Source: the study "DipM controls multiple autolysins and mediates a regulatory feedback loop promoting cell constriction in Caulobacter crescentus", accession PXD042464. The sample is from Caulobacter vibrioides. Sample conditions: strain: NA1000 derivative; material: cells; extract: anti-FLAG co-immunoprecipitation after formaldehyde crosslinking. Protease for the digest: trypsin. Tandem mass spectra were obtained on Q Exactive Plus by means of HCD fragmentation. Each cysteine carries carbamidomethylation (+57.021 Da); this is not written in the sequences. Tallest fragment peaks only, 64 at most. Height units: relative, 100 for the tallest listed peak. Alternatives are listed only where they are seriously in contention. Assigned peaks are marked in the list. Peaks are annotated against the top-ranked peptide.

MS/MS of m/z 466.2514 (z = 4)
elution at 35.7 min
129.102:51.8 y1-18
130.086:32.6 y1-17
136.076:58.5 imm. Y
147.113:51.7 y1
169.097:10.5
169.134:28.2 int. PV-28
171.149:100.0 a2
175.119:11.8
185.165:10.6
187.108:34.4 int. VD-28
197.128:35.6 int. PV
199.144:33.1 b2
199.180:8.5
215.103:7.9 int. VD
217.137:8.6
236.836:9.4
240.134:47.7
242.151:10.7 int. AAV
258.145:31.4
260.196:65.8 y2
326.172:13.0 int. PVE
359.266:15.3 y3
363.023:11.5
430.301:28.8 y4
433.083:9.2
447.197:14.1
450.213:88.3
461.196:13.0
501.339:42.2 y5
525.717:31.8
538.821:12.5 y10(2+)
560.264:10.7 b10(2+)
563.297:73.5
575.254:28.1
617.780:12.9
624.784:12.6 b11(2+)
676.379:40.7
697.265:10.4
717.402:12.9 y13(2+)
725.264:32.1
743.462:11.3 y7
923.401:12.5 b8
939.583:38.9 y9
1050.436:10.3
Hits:
* VVDDYGHHPVEIAAVLK, probability 0.99
PTMs: none
Calculated monoisotopic mass: 1860.9734 Da
Mass error: +1.7 ppm
Intensity explained: 58%
Bond coverage: 11 of 16
Precursor neutral mass: 1860.976 Da
Residues whose order the peaks leave open: Y5-H7, P9-V10